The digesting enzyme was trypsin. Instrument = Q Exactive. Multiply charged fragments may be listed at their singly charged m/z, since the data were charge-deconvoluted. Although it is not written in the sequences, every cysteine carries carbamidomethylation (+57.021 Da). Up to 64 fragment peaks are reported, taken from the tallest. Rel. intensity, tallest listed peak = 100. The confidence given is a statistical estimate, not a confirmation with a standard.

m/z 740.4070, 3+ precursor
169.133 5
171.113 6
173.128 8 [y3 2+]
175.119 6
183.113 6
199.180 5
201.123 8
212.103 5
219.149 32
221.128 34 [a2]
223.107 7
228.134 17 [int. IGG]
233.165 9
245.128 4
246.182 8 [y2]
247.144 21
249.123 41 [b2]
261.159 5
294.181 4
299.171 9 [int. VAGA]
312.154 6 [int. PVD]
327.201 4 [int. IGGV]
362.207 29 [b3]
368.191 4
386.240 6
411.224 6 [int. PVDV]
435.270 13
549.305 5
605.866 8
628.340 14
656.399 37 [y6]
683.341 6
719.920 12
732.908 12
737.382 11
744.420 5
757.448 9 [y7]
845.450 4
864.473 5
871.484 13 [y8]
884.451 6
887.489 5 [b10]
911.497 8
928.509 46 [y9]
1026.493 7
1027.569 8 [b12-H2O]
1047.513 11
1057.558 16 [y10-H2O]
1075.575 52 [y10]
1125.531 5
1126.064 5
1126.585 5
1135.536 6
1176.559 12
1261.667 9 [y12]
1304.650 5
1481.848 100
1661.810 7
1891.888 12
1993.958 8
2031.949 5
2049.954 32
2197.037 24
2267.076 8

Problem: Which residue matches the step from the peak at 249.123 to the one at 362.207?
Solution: Peak-to-peak difference 113.084; matches leucine or isoleucine (L/I), residue mass 113.084.

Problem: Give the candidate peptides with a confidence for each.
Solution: TFLIGGVAGAASVFGNTPVDVVK [0.99]

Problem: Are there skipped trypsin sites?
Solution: None.

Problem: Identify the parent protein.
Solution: Citrate transport protein (NEMVEDRAFT_v1g237474, A7SSE4), residues 238 to 260.

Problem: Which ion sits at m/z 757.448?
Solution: The identity of the m/z 757.448 peak is y7: the last 7 residues (TPVDVVK), charge 1+.

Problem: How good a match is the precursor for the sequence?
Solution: The calculated m/z equals 740.4072; accordingly, the error equals -0.3 ppm.